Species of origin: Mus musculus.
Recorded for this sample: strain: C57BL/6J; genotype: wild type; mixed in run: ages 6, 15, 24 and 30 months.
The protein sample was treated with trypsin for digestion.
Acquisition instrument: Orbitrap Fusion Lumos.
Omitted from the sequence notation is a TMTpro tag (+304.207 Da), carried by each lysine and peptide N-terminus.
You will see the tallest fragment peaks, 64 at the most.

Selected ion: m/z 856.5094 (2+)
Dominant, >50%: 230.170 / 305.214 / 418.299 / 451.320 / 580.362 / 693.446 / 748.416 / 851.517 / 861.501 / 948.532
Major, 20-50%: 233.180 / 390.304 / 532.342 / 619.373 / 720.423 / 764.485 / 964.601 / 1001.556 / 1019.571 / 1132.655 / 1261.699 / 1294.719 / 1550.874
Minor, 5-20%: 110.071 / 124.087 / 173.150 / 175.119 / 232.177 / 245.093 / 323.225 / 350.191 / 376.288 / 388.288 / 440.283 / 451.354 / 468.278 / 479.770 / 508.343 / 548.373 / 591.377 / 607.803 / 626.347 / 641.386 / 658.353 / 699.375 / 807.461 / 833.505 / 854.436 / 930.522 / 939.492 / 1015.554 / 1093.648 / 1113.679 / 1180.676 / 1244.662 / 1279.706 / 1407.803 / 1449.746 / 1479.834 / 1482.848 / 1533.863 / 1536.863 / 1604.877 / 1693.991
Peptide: LNSELSALEK (confidence 99%)
Modified residues: only the fixed ones; Precursor mass error: +1.7 ppm; Cleavages seen: 9 of 9; Source protein: RB1-inducible coiled-coil protein 1 (Rb1cc1, Q9ESK9); Species: Mus musculus
Ion assignments: 305.214 = tag ion; 390.304 = a_1; 418.299 = b_1; 451.320 = y_1; 532.342 = b_2; 580.362 = y_2; 591.377 = a_3; 619.373 = b_3; 693.446 = y_3; 720.423 = a_4; 748.416 = b_4; 764.485 = y_4; 833.505 = y_5-H2O; 851.517 = y_5; 861.501 = b_5; 930.522 = b_6-H2O; 948.532 = b_6; 964.601 = y_6; 1001.556 = b_7-H2O; 1019.571 = b_7; 1093.648 = y_7; 1132.655 = b_8; 1180.676 = y_8; 1244.662 = b_9-NH3; 1261.699 = b_9; 1294.719 = y_9